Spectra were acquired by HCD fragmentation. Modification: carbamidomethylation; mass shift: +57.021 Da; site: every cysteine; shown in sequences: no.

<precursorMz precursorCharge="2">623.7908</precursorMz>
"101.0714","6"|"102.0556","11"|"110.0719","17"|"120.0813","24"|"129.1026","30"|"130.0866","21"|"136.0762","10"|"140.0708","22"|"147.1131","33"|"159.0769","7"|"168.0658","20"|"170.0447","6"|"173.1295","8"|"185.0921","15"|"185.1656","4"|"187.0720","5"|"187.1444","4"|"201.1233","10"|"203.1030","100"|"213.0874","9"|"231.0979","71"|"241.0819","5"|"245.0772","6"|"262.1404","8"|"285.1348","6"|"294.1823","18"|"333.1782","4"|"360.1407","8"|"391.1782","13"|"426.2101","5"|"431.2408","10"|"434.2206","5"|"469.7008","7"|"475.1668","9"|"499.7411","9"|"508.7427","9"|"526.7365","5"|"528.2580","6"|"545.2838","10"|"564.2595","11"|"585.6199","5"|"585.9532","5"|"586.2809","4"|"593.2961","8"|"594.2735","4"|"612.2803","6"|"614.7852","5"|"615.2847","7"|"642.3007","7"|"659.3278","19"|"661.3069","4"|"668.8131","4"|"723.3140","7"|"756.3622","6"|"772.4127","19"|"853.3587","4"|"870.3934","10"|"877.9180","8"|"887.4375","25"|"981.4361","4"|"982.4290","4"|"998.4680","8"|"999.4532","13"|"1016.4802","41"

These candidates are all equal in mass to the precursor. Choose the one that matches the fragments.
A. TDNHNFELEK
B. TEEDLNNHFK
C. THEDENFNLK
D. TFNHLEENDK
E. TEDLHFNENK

(B)
Matched b and y fragment ions: 2 for A, 12 for B, 1 for C, 3 for D and 4 for E.

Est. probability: 99%
Fragment assignments: 102.0556 -> immonium E; 110.0719 -> immonium H; 120.0813 -> immonium F; 129.1026 -> y1-H2O; 130.0866 -> y1-NH3; 147.1131 -> y1; 203.1030 -> a2; 213.0874 -> b2-H2O; 231.0979 -> b2; 245.0772 -> internal ED; 285.1348 -> internal HF; 294.1823 -> y2; 360.1407 -> b3; 431.2408 -> y3; 475.1668 -> b4; 499.7411 -> y8-H2O²⁺; 508.7427 -> y8²⁺; 528.2580 -> y4-NH3; 545.2838 -> y4; 564.2595 -> y9-H2O²⁺; 614.7852 -> prec-H2O²⁺; 615.2847 -> prec-H2O²⁺ iso1; 642.3007 -> y5-NH3; 659.3278 -> y5; 772.4127 -> y6; 887.4375 -> y7; 998.4680 -> y8-H2O; 999.4532 -> y8-NH3; 1016.4802 -> y8